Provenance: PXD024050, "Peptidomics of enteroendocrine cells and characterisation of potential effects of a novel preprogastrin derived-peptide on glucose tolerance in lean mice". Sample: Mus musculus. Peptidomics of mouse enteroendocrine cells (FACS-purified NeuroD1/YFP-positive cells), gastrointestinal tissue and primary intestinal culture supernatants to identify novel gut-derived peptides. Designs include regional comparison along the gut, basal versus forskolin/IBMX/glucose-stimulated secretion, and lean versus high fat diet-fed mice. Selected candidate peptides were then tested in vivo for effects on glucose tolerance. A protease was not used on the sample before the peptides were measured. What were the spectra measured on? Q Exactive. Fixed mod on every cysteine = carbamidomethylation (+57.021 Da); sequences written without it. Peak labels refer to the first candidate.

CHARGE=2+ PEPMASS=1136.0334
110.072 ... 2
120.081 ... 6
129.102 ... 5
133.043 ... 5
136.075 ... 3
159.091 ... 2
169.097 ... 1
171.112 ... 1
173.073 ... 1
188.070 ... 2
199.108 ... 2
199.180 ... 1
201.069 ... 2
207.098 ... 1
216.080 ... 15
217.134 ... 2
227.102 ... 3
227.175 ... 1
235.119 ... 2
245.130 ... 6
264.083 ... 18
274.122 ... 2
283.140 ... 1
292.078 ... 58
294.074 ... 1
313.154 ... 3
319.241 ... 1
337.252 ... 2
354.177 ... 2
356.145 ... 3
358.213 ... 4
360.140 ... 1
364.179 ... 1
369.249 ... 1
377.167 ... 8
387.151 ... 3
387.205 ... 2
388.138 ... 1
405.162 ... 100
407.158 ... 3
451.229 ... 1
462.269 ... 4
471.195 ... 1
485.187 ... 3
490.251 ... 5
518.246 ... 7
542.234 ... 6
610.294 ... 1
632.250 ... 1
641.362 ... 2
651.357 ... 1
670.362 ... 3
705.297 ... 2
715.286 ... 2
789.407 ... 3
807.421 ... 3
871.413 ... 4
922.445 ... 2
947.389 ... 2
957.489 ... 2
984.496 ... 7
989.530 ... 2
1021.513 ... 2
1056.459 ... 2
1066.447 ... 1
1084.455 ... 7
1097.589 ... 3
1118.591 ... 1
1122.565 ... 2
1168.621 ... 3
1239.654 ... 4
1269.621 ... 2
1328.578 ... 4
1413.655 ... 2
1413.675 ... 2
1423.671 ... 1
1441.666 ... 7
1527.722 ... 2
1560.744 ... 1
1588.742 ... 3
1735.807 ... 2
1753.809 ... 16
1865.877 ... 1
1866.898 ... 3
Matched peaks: b(3) at 405.162, b(2) at 292.078, a(2) at 264.083, y(14) at 1753.809, a(3) at 377.167, b(4) at 518.246, internal ML at 245.130, imm. F at 120.081, a(1) at 133.043, a(4) at 490.251, internal MLL at 358.213, internal PEE at 356.145, internal PE at 227.102, internal PEEE at 485.187, y(5) at 670.362, y(6) at 807.421, y(15) at 1866.898, y(2) at 313.154, b(3)-H2O at 387.151, y(9) at 1122.565, y(12) at 1527.722, internal PE-CO at 199.108, internal ML-CO at 217.134, y(7) at 922.445, imm. H at 110.072, y(14)-H2O at 1735.807, y(10) at 1269.621, y(8) at 1021.513, internal HP at 235.119, internal EEE at 388.138, internal LL-CO at 199.180, internal LL at 227.175
First choice: CMLLPEEEFTVDHPFIFF (confidence 0.99)
Modified residues: only the fixed ones
Molecular formula: C108H151N21O29S2
Intensity explained: 67%
Protein match: Leukocyte elastase inhibitor A (Serpinb1a, Q9D154)
Position in protein: 344-361
Observed mass: 2270.052 Da